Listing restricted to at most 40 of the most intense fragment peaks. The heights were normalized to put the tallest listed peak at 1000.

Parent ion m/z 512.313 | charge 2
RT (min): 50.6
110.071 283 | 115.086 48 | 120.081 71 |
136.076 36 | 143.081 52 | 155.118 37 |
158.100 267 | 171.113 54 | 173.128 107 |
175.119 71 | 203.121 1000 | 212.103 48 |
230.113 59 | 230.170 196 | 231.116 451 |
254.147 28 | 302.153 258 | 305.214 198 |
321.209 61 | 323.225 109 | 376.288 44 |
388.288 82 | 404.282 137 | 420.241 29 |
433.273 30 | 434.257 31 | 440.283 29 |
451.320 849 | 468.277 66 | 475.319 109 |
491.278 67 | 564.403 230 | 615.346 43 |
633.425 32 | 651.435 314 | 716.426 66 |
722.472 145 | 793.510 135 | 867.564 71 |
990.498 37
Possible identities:
  MVAASIK[+304.2071]: firm, 98%
Mods: a TMTpro tag on K7; Share of listed intensity explained: 65%; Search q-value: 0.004; Source protein: Bleomycin hydrolase (Blmh, Q8R016); Position in protein: 311-317; Species: Mus musculus; Precursor neutral mass: 1022.611 Da
Marked peaks:
AA-CO internal: 115.086
AA internal: 143.081
VA internal: 171.113
a2: 203.121
AAS-H2O internal: 212.103
AAS internal: 230.113
b2: 231.116
b3: 302.153
whole tag: 305.214
y1: 451.320
y2: 564.403
y3-H2O: 633.425
y3: 651.435
y4: 722.472
y5: 793.510

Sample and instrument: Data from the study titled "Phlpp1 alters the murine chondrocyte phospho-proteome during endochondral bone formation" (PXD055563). Taxonomy: Mus musculus. Recorded for this sample: material: chondrocytes; extract: total protein (unenriched); fraction: 05. The protease here was trypsin. Acquisition was done on Orbitrap Fusion Lumos.